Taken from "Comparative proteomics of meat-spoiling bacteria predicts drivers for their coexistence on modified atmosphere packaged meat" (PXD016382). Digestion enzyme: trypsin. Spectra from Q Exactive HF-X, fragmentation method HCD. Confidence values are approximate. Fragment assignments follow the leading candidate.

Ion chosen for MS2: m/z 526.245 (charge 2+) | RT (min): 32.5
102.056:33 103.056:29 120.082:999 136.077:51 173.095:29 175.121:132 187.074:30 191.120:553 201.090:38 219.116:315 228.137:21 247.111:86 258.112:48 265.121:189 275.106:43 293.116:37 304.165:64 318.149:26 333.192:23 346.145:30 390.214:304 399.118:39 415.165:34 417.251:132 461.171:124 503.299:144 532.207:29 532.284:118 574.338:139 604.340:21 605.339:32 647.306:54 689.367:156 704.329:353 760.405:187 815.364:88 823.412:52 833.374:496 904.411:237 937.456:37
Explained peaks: 102.06: E immonium, 120.08: F immonium, 173.10: AE-CO internal, 175.12: y1, 187.07: EG internal, 191.12: a2, 201.09: AE internal, 219.12: b2, 258.11: AEG internal, 304.17: y2, 417.25: y3, 532.28: y4, 647.31: y5, 704.33: y6, 815.36: y7-H2O, 833.37: y7, 904.41: y8
Candidate: FAEGDDIER
Match probability: 0.99
Elemental formula: C44H66N12O18 | Protein match: DNA-directed RNA polymerase subunit beta' (rpoC, A0AB35G0Q7) | Protein positions: 1015-1023 | Neutral mass: 1050.475 Da
Likely also present: EYADAIGASR [z=2] - 293.12: b2, 333.19: y3, 390.21: y4, 503.30: y5, 574.34: y6, 689.37: y7, 760.41: y8